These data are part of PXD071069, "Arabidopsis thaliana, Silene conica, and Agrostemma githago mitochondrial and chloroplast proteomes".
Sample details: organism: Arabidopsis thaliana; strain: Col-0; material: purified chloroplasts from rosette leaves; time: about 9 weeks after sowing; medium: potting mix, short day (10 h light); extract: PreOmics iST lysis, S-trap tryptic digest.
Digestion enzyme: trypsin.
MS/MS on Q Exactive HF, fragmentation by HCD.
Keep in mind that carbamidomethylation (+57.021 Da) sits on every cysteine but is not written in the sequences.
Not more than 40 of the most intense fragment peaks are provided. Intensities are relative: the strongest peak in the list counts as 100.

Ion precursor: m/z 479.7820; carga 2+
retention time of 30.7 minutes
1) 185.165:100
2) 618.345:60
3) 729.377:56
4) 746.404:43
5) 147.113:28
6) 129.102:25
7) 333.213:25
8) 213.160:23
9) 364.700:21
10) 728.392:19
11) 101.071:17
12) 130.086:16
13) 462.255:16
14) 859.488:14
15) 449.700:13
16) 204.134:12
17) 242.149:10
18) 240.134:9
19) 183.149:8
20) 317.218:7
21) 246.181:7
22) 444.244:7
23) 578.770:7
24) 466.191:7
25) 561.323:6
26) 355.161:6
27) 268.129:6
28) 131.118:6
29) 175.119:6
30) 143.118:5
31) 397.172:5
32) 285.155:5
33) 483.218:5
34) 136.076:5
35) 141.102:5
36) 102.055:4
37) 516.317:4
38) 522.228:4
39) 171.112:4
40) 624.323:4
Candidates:
1. VLQGVESVK 99%
Formula: C42H75N11O14
Precursor mass error: -0.1 ppm
Bonds covered: 8 of 8
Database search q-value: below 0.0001
Precursor neutral mass: 957.549 Da
Order not shown by the fragments: none
Interpreted peaks:
101.071  immonium Q
102.055  immonium E
129.102  y1-H2O
130.086  y1-NH3
147.113  y1
185.165  a2
213.160  b2
242.149  internal-LQ
246.181  y2
285.155  internal-QGV
333.213  y3
364.700  y7-H2O 2+
444.244  y4-H2O
462.255  y4
561.323  y5
618.345  y6
728.392  y7-H2O
729.377  y7-NH3
746.404  y7
859.488  y8